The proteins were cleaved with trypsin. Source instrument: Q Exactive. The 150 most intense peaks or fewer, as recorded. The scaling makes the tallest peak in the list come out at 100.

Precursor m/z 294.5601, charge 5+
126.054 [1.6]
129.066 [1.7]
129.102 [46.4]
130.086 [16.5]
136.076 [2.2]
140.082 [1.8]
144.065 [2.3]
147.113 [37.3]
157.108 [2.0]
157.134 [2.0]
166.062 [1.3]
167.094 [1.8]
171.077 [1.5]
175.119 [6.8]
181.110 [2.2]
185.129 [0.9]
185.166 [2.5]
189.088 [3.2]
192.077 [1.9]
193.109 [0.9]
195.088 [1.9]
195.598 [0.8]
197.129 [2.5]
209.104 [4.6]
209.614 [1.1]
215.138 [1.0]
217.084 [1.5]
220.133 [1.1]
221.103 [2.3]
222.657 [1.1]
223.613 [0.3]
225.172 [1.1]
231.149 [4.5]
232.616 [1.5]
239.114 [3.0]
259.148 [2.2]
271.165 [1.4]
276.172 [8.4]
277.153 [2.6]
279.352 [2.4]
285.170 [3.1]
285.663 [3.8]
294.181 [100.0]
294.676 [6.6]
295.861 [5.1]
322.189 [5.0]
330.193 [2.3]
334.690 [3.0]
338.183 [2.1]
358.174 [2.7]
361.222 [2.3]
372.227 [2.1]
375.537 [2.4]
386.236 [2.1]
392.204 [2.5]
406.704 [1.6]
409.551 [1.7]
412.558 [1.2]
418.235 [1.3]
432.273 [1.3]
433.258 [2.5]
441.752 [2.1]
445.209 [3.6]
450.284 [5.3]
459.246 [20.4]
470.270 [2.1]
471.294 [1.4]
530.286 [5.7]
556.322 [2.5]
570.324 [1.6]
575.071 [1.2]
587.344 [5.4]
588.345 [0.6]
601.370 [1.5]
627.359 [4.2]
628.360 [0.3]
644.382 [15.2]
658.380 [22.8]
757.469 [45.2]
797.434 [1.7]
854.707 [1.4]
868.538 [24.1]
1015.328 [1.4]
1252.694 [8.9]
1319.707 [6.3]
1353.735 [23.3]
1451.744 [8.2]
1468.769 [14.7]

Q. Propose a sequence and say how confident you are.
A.
1) DTHKSEIAHRFK 0.99

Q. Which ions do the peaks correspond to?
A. y1-H2O = 129.102 | y1 = 147.113 | y11 = 1353.735 | y5 = 658.380 | y1-NH3 = 130.086 | precursor = 1468.769 | y10 = 1252.694 | y2-H2O = 276.172 | y4 = 587.344 | y3 = 450.284 | int IAH = 322.189 | y4-NH3++ = 285.663 | a2 = 189.088 | y2-NH3 = 277.153 | y3-NH3 = 433.258 | y7-H2O++ = 441.752 | y6++ = 386.236 | y4-NH3 = 570.324 | b2 = 217.084 | b4-H2O++ = 232.616 | y10+++ = 418.235 | y3-H2O = 432.273 | y5+++ = 220.133 | y4 13C = 588.345